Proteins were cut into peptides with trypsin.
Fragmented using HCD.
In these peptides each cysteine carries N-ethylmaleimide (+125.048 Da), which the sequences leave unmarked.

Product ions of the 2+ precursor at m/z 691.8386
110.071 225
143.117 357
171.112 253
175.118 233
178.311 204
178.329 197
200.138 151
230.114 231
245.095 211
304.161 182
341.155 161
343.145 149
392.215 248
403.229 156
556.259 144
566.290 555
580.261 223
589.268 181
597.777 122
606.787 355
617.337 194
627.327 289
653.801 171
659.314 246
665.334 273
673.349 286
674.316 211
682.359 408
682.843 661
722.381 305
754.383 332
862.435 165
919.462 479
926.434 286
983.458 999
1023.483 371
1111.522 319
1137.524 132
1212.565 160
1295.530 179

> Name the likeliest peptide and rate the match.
{"GITQGGM[Oxidation]GVYVER": "99%"}

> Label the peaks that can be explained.
m/z 175.118: y1
m/z 304.161: y2
m/z 403.229: y3
m/z 566.290: y4
m/z 722.381: y6
m/z 926.434: y8
m/z 983.458: y9
m/z 1111.522: y10
m/z 556.259: y10^2+
m/z 1212.565: y11
m/z 606.787: y11^2+
m/z 171.112: b2
m/z 862.435: y8-CH4SO
m/z 919.462: y9-CH4SO
m/z 597.777: y11-H2O^2+
m/z 143.117: a2
m/z 230.114: int(TQ)

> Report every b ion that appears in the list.
b2.

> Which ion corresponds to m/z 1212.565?
The peak at m/z 1212.565 comes from y11, that is, the last 11 residues (TQGGMGVYVER), charge 1+.